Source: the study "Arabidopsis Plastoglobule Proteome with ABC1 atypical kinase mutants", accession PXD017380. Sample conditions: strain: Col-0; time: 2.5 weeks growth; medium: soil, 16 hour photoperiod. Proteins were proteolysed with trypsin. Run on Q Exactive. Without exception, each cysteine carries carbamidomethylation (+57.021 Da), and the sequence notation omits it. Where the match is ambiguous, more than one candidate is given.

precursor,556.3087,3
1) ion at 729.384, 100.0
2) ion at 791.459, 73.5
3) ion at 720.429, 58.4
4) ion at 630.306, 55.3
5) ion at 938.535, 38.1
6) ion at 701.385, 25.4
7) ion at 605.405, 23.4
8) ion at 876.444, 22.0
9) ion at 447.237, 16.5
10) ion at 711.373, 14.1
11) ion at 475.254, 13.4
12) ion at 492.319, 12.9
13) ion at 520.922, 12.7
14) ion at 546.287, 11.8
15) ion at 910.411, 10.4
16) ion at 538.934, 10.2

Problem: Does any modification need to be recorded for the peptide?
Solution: No, there is none to report.

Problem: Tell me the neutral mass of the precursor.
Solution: 1665.904 Da. Working: subtract the proton mass 1.00728 from the m/z, then multiply by 3.

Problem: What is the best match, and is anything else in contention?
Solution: KLEDSGVFADLFVVK
Confidence: 99%

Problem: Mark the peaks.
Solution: int(DLFV) (475.254), y4 (492.319), y5 (605.405), b6 (630.306), a7 (701.385), b13^2 (711.373), y6 (720.429), b7 (729.384), y7 (791.459), b8 (876.444), y8 (938.535)